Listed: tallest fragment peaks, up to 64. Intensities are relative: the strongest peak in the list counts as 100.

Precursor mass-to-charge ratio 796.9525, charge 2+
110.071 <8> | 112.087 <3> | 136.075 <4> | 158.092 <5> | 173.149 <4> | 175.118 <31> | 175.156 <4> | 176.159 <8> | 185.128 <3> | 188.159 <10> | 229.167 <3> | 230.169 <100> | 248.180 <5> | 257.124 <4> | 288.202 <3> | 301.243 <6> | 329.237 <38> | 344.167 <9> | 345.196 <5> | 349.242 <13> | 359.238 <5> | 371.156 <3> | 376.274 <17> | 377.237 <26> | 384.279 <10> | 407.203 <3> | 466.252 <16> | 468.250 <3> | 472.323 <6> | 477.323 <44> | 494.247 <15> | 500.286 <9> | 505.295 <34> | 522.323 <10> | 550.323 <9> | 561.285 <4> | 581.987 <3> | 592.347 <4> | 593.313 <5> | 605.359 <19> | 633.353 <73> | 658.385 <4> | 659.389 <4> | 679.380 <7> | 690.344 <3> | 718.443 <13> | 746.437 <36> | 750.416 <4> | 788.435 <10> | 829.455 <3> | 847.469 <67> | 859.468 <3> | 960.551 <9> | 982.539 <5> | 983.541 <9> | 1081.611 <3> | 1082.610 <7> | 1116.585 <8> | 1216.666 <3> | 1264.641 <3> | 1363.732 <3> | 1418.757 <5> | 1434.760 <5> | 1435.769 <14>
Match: (+229.16)-FQQIPASDTK(+229.16) (confidence 99%)
Molecular formula: C66[13C]8H119N15[15N]2O21
Calculated mass: 1591.8976 Da
Mass error: -4.5 ppm
Matched intensity: 62%
Cleavages seen: 9 of 9
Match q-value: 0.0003
Measured neutral mass: 1591.890 Da
Residues whose order the peaks leave open: none
Assignments: y1 376.27; y2 477.32; y3 592.35; y4 679.38; y5 750.42; y6 847.47; y7 960.55; y9 1216.67; b1 377.24; b2 505.30; b3 633.35; b4 746.44; b8 1116.59; y6-H2O 829.46; b7-H2O 983.54; a1 349.24; a3 605.36; a4 718.44; prec-NH3 2+ 788.44; int. QQ 257.12; int. PASD 371.16; intact tag 230.17

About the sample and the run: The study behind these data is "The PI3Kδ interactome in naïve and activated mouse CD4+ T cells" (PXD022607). Taxonomy: Mus musculus. Sample conditions: material: CD4+ T cell blasts; extract: streptavidin affinity purification; mixed: p110δ-AviTag vs control pull-down, unstimulated vs TCR-stimulated. The protein sample was treated with trypsin for digestion. Instrument: Q Exactive Plus; fragmentation: HCD.